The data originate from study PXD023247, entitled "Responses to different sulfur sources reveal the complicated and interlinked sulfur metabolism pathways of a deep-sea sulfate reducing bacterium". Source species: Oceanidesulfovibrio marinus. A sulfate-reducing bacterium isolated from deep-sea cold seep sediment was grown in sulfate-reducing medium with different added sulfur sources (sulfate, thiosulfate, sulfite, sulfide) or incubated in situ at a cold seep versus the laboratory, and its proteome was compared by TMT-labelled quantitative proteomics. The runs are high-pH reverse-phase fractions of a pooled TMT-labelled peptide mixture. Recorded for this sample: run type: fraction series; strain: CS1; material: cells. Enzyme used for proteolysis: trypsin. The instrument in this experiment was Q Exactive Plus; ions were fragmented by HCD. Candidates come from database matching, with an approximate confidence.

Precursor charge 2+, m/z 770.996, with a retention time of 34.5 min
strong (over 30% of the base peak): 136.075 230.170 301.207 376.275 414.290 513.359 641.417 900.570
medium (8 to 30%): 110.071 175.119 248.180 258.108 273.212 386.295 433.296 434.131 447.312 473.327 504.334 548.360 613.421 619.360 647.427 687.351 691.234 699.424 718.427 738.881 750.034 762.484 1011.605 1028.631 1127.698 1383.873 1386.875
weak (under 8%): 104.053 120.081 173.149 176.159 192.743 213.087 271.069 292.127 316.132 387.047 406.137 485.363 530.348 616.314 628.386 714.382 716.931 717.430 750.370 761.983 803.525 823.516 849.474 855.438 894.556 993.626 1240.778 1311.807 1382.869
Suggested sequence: (tmt)-AIVQPGVVTAK(tmt) - 99%
Molecular formula: C65[13C]8H127N15[15N]2O18; Theoretical neutral mass: 1539.9754 Da; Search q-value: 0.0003; Taxon: Oceanidesulfovibrio marinus; Neutral mass: 1539.977 Da
Peak assignments: 230.17 cleaved tag, 273.21 a1, 301.21 b1, 376.28 y1, 386.30 a2, 414.29 b2, 447.31 y2, 485.36 a3, 513.36 b3, 530.35 y3-H2O, 548.36 y3, 613.42 a4, 641.42 b4, 647.43 y4, 761.98 parent-H2O^2, 762.48 parent-NH3^2, 803.53 y6, 894.56 b7, 900.57 y7, 993.63 b8, 1011.61 y8-NH3, 1028.63 y8, 1127.70 y9, 1240.78 y10